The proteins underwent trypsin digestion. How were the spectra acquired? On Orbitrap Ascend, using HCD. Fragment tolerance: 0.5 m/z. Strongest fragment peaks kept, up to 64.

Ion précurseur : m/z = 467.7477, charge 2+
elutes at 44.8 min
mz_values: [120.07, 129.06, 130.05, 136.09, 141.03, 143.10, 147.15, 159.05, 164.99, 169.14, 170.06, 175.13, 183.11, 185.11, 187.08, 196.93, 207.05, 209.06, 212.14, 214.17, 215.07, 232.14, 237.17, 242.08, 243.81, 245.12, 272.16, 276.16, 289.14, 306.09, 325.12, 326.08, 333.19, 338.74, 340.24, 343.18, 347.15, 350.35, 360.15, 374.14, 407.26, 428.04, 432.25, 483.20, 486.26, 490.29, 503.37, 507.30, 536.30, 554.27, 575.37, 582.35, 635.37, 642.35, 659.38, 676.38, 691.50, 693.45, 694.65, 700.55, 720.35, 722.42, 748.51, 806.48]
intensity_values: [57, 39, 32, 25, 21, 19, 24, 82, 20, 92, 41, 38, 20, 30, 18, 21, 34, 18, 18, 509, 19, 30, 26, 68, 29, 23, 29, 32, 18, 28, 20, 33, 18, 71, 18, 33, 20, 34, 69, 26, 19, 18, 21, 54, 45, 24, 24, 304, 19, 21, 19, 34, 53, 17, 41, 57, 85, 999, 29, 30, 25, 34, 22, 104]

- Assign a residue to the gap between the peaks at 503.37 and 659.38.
  The residue matching the gap of 156.01 is arginine (R), residue mass 156.10.

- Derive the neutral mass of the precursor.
  The calculation (m/z − 1.00728) × 2 returns 933.481 Da.

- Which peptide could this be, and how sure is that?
  QITC(+57.02)RTR
ID confidence: secure

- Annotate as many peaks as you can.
  y_1 (175.13), a_2 (214.17), b_2 (242.08), y_2 (276.16), b_3 (343.18), y_3 (432.25), b_4-NH3 (486.26), b_4 (503.37), b_5 (659.38), y_5-NH3 (676.38), y_5 (693.45), y_5 13C (694.65), y_6 (806.48)

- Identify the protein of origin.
  Ubiquitin carboxyl-terminal hydrolase 30 (USP30, Q70CQ3), residues 202 to 208.

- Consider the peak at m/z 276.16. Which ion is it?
  At m/z 276.16: y_2, corresponding to the last 2 residues (TR), charge 1+.

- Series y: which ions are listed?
  y1, y2, y3, y5 and y6.

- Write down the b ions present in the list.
  b2, b3, b4 and b5.